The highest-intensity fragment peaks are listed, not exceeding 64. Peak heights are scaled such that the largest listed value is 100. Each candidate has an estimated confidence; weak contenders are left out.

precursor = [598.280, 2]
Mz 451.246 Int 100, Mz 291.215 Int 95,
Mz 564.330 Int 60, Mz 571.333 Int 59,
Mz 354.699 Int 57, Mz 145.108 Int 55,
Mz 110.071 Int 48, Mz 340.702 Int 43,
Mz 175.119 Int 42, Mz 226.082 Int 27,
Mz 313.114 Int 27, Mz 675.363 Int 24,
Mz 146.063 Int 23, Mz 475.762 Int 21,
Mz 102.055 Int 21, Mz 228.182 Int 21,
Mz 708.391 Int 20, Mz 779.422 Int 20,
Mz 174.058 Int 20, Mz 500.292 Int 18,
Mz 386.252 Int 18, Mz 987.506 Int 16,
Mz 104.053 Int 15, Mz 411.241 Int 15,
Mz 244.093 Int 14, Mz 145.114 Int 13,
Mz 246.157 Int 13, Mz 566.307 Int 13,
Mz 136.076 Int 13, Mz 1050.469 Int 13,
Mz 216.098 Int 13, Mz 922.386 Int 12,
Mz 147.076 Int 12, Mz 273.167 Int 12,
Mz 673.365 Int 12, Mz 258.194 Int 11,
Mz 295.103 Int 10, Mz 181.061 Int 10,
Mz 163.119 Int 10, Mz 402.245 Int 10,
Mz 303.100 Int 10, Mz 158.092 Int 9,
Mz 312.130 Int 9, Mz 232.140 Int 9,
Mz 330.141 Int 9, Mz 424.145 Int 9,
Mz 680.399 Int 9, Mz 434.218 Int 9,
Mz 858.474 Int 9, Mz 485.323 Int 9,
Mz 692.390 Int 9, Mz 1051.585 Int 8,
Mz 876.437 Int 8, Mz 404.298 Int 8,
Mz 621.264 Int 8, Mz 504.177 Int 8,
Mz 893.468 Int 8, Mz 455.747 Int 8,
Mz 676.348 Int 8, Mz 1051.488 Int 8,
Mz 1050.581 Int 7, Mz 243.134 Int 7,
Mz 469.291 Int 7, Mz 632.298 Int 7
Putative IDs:
1) [Acetyl]-MENSQLC[Carbamidomethyl]K[iTRAQ4plex] (confident, 99%)
Mods: acetylation on the N-terminus, carbamidomethylation on C7 and an iTRAQ 4-plex tag on K8; Chemical formula: C45[13C]3H82N13[15N]O17S2; Matched intensity: 40%; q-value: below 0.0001; Taxon: Mus musculus; Neutral mass: 1194.545 Da
Fragment matches: y1 291.22, y2 451.25, y3 564.33, y4 692.39, y5 779.42, y6 893.47, b1 174.06, b2 303.10, b4 504.18, y2-NH3 434.22, y4-NH3 675.36, y6-NH3 876.44, a1 146.06, int NSQ-H2O 312.13, int NSQ 330.14, immonium E 102.06, immonium M 104.05, tag ion 145.11

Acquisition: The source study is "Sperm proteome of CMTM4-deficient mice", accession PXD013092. The sample analysed here came from Mus musculus. Sample conditions: material: sperm; itraq mix: Cmtm4 knockout and wild type. Protease used: trypsin. Acquisition instrument: Q Exactive.